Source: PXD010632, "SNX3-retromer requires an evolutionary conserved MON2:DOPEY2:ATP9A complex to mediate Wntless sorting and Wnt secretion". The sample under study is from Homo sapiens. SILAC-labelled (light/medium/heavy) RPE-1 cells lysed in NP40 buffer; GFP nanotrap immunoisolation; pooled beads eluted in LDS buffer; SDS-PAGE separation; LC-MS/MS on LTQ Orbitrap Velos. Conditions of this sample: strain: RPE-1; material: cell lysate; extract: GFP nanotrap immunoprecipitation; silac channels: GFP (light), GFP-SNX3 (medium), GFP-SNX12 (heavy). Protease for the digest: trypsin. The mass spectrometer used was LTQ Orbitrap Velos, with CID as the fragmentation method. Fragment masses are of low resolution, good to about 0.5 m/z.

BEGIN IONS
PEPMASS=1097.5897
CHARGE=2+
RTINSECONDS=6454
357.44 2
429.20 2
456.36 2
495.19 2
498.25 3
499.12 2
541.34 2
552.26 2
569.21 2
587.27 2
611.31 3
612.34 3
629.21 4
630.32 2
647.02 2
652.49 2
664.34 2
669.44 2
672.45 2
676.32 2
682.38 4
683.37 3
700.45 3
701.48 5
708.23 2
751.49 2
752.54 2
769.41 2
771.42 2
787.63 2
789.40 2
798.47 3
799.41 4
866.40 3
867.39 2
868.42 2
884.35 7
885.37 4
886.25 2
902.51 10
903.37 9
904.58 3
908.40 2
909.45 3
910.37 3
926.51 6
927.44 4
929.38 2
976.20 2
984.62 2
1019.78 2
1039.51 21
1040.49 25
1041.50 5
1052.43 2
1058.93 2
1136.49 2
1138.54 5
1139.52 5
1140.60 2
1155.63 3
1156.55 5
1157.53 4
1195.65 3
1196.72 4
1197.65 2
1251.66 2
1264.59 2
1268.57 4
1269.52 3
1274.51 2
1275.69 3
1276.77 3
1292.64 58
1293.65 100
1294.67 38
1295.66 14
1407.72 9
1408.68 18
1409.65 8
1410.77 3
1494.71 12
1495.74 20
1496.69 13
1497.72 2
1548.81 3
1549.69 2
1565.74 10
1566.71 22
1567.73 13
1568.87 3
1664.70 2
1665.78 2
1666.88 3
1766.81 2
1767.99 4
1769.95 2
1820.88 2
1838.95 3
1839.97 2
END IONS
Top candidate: LLSDTVASDPGVLQEQLATTK(+8.01)
Confidence in the match: firm
Mods: a heavy SILAC label on K21 | Elemental formula: C88[13C]6H160N22[15N]2O35 | Theoretical neutral mass: 2193.1620 Da | Precursor mass error: +1.3 ppm | Explained intensity: 31% | Cleavages seen: 12 of 20 | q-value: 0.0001 | Protein's organism: Homo sapiens | Measured neutral mass: 2193.165 Da | Order not shown by the fragments: L1-D4, T5-V6, E15-Q16, A18-K21
Marked peaks: b4 at 429.20; y5 at 541.34; b6-18 at 611.31; b6 at 629.21; b7-18 at 682.38; b7 at 700.45; y7 at 798.47; b9-18 at 884.35; b9 at 902.51; y8-17 at 909.45; y8 at 926.51; y8 13C at 927.44; y9 at 1039.51; y10 at 1138.54; b12 at 1155.63; y11 at 1195.65; b13 at 1268.57; b13 13C at 1269.52; y12-17 at 1275.69; y12-17 13C at 1276.77; y12 at 1292.64; y13 at 1407.72; y14 at 1494.71; y15-17 at 1548.81; y15-17 13C at 1549.69; y15 at 1565.74; b17 at 1766.81; b18-17 at 1820.88